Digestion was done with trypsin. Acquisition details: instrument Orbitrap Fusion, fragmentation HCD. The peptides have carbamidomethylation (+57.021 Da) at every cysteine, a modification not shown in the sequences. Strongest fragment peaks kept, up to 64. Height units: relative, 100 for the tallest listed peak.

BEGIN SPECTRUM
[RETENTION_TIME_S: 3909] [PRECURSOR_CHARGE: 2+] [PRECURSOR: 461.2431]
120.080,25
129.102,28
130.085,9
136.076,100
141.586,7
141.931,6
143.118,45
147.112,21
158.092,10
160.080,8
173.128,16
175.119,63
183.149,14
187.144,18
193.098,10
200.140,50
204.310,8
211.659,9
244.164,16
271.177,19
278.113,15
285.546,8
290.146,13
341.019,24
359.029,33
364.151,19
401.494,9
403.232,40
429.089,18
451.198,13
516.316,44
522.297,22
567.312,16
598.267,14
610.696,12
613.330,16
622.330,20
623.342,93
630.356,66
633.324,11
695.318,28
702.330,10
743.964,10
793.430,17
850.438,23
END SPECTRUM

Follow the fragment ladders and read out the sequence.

The precursor at m/z 461.2431 with charge 2+ has a neutral mass of 920.472 Da.

y series, C-terminal residue first, counted from water plus a proton (19.018):
y1 175.119: +156.101 = R
y2 290.146: +115.027 = D
y3 403.232: +113.086 = L/I
y4 516.316: +113.084 = L/I
y5 630.356: +114.040 = N
y6 793.430: +163.074 = Y
y7 850.438: +57.008 = G
The gap from the last y ion to the whole peptide (MH+) is 71.04, which corresponds to A

The matching peptide is AGYNIIDR; 920.472 Da is its calculated mass. Telling L from I takes more than these masses.

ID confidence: 0.99
Peak assignments: imm(Y) at 136.076, y5 at 630.356, y1 at 175.119, y4 at 516.316, y3 at 403.232, y7 at 850.438, y6 at 793.430, y5-NH3 at 613.330, y2 at 290.146, y1-NH3 at 158.092